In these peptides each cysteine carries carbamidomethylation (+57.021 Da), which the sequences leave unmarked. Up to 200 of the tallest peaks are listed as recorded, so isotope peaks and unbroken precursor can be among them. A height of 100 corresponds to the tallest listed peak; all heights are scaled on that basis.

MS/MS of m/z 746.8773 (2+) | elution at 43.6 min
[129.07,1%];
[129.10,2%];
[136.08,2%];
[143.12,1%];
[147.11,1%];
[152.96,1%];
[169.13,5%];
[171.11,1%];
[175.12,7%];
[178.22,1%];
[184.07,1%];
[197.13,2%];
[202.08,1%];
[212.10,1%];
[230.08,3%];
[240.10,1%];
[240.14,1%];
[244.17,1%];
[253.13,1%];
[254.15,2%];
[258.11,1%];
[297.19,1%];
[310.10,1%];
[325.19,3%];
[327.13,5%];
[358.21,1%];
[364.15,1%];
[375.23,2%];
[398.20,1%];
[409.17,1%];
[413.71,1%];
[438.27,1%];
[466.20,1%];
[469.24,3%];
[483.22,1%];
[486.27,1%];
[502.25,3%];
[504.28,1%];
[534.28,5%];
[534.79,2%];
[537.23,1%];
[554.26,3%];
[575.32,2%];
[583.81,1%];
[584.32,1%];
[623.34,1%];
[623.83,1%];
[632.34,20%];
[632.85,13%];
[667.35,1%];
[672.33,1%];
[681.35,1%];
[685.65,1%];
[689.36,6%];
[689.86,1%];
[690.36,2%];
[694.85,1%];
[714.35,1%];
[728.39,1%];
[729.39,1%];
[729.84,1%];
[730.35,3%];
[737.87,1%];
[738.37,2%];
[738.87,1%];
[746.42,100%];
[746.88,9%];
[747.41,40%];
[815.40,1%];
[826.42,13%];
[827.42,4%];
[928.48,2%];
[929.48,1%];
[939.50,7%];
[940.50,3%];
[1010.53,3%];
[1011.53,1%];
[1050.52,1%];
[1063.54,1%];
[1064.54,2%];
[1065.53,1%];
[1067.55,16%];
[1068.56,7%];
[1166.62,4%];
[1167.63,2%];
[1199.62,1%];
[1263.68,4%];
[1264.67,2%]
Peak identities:
mz,ion
175.12,y1 +R
375.23,y3 +SL
504.28,y4 +E
575.32,y5 +A
689.36,y6 +N
826.42,y7 +H
413.71,y7(2+)
939.50,y8 +I
1010.53,y9 +A
1067.55,y10 +G
534.28,y10(2+)
1166.62,y11 +V
583.81,y11(2+)
1263.68,y12 +P
632.34,y12(2+)
230.08,b2 +ND
327.13,b3 +P
483.22,b5 +VG
554.26,b6 +A
667.35,b7 +I
358.21,y3-NH3
486.27,y4-H2O
672.33,y6-NH3
1050.52,y10-NH3
623.34,y12-H2O(2+)
623.83,y12-NH3(2+)
681.35,y13-NH3(2+)
310.10,b3-NH3
409.17,b4-NH3
466.20,b5-NH3
537.23,b6-NH3
202.08,a2
737.87,precursor-H2O(2+)
738.37,precursor-NH3(2+)
746.88,precursor(2+)
129.07,internal-GA
169.13,internal-PV-CO
197.13,internal-PV
254.15,internal-PVG
325.19,internal-PVGA
438.27,internal-PVGAI
534.79,y10(2+) M+1
584.32,y11(2+) M+1
632.85,y12(2+) M+1
690.36,y6 M+1
738.87,precursor-NH3(2+) M+1
827.42,y7 M+1
940.50,y8 M+1
1011.53,y9 M+1
1068.56,y10 M+1
1167.63,y11 M+1
Plausible peptides:
- NDPVGAIHNAESLR 99%
Elemental formula: C62H101N21O22; Monoisotopic mass: 1491.7430 Da; Error: -2.0 ppm; Bond coverage: 11 of 13; Protein match: Mitochondrial chaperone BCS1 (BCS1L, Q9Y276); Location: 405-418; Observed mass: 1491.740 Da

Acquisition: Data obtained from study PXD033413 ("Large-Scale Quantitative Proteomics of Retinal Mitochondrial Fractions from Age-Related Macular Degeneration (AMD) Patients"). Organism of origin: Homo sapiens. Sample conditions: material: retinal pigment epithelium, organelle-enriched fraction; clinical group: early AMD (Minnesota Grading System stage 2). Proteolysis was carried out with trypsin. Mass spectrometer used: Orbitrap Fusion Lumos.